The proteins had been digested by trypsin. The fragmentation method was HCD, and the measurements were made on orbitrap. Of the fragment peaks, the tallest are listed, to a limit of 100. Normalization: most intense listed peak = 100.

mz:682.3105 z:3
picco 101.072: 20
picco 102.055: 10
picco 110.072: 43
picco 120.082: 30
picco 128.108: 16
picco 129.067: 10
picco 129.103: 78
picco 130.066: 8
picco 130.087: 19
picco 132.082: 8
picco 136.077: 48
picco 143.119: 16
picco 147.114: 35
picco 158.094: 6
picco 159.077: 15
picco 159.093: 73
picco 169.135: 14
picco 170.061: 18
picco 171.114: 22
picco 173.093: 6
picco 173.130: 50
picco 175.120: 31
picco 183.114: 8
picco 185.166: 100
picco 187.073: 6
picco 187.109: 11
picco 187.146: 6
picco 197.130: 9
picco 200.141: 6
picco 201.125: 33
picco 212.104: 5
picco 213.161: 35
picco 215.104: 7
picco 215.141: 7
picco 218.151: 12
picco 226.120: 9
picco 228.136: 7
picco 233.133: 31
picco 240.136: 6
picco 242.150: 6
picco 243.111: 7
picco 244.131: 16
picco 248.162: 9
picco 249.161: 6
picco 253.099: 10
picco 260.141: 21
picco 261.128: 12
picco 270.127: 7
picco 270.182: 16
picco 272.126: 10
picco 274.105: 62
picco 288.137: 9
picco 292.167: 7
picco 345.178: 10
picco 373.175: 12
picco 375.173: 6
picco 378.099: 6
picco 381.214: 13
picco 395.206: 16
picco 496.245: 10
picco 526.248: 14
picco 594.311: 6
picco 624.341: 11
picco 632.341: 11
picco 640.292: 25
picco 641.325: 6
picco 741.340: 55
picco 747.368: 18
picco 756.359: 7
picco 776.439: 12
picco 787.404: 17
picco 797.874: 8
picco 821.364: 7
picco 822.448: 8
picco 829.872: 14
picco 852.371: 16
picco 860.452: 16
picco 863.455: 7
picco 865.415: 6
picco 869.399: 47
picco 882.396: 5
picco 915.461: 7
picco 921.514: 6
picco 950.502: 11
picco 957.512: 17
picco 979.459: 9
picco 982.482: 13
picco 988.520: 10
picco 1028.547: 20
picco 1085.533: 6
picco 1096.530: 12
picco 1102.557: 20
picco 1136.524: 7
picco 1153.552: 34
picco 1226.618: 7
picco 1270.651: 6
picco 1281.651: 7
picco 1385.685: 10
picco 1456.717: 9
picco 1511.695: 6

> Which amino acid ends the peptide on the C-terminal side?
Arginine, written R.

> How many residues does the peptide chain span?
Its length is 17 residues.

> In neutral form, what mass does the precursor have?
2043.910 Da, the result of (m/z minus 1.00728) times 3.

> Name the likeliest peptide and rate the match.
VTWM[+15.9949]DDKGNIQTNMGYR 99%

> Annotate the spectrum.
immonium Q = 101.072, immonium Y = 136.077, y1-17 = 158.094, immonium W = 159.093, a2 = 173.130, y1 = 175.120, b2-18 = 183.114, b2 = 201.125, internal M[+15.9949]DD = 378.099, y3 = 395.206, y4 = 526.248, y5 = 640.292, y11^2 = 641.325, y6 = 741.340, y13^2 = 756.359, y14-64^2 = 797.874, y14-17^2 = 821.364, y14^2 = 829.872, y7-17 = 852.371, y7 = 869.399, y8 = 982.482, y9 = 1096.530, y10-17 = 1136.524, y10 = 1153.552, y11 = 1281.651, y13 = 1511.695
Probable co-eluting peptide: M[+15.9949]LNQLDNLTER (2+), giving b2 = 261.128, b3 = 375.173, y5 = 632.341, y6 = 747.368, y7 = 860.452, y9 = 1102.557